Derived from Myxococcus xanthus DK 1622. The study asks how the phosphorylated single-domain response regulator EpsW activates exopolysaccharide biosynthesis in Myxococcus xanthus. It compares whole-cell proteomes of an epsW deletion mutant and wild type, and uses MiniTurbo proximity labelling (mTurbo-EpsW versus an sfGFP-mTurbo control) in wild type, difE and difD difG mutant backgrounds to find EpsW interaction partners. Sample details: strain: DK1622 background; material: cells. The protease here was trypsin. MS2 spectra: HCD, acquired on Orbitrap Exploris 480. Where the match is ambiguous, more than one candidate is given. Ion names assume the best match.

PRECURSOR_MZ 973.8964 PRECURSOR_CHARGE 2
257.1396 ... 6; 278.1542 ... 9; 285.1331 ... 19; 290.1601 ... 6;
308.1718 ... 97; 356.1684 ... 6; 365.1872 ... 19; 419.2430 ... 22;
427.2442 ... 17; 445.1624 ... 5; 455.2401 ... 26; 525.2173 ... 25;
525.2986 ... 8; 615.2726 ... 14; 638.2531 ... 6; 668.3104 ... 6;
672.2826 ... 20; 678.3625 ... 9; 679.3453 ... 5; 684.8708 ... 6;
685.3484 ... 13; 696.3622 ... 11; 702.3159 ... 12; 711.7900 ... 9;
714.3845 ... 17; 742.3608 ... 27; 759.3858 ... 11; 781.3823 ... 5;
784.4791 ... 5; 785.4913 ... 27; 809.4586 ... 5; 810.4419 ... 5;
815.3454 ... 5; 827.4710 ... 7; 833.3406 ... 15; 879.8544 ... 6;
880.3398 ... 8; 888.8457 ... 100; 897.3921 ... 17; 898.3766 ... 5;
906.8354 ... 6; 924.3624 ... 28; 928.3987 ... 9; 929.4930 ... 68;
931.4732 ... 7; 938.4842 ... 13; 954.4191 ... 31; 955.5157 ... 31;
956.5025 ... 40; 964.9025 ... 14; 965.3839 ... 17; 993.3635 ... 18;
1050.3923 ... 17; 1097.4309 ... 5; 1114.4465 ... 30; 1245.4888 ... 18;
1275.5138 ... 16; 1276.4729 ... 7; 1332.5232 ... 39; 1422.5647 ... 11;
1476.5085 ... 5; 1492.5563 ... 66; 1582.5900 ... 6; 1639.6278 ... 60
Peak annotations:
m/z 278.1542: y2
m/z 365.1872: y3
m/z 525.2173: y4
m/z 672.2826: y5
m/z 897.3921: y7
m/z 954.4191: y8
m/z 1114.4465: y9
m/z 1245.4888: y10
m/z 1332.5232: y11
m/z 1492.5563: y12
m/z 1639.6278: y13
m/z 888.8457: y14^2+
m/z 924.3624: y15^2+
m/z 308.1718: b3
m/z 455.2401: b4
m/z 615.2726: b5
m/z 702.3159: b6
m/z 833.3406: b7
m/z 993.3635: b8
m/z 1050.3923: b9
m/z 1275.5138: b11
m/z 638.2531: b11^2+
m/z 1422.5647: b12
m/z 711.7900: b12^2+
m/z 1582.5900: b13
m/z 1097.4309: y9-17
m/z 879.8544: y14-18^2+
m/z 880.3398: y14-17^2+
m/z 290.1601: b3-18
m/z 815.3454: b7-18
m/z 427.2442: a4
m/z 964.9025: precursor-18^2+
m/z 965.3839: precursor-17^2+
m/z 257.1396: HF-28 internal
m/z 285.1331: HF internal
m/z 445.1624: HFC[Carbamidomethyl] internal
Match: VAHFC[Carbamidomethyl]SMC[Carbamidomethyl]GPQFC[Carbamidomethyl]SMK
Confidence in the match: very strong
Monoisotopic mass: 1945.7766 Da; Error: +0.9 ppm; Cleavages seen: 13 of 15; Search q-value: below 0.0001; Protein: Phosphomethylpyrimidine synthase (thiC, Q1D4L3); Order taken from the database: P10-Q11, M15-K16